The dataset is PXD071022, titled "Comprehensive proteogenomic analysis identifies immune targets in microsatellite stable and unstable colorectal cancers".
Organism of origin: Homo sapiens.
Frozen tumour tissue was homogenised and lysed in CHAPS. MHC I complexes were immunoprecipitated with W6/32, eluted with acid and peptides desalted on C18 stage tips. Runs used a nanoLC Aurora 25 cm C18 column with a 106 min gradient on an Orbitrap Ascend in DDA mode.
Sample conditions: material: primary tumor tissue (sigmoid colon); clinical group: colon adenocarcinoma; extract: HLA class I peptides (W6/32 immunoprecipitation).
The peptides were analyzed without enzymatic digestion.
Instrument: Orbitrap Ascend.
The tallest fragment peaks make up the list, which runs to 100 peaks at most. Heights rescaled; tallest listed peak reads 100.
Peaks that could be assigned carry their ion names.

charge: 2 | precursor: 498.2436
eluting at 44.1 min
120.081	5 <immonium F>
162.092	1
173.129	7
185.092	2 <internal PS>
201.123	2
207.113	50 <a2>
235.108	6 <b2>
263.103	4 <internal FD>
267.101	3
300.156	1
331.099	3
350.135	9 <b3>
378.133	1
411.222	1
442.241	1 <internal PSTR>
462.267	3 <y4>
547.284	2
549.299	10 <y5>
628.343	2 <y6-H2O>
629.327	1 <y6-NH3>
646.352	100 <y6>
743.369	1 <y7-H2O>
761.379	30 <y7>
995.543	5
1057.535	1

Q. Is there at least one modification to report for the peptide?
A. No reportable modification.

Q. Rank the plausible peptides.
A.
1. SFDPSTRSV, probability 99%

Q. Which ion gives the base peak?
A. That's y6 at m/z 646.352, in other words the last 6 residues (PSTRSV), charge 1+.

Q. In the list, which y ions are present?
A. y4, y5, y6 and y7.

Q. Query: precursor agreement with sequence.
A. The expected m/z is 498.2433, making the error +0.7 ppm.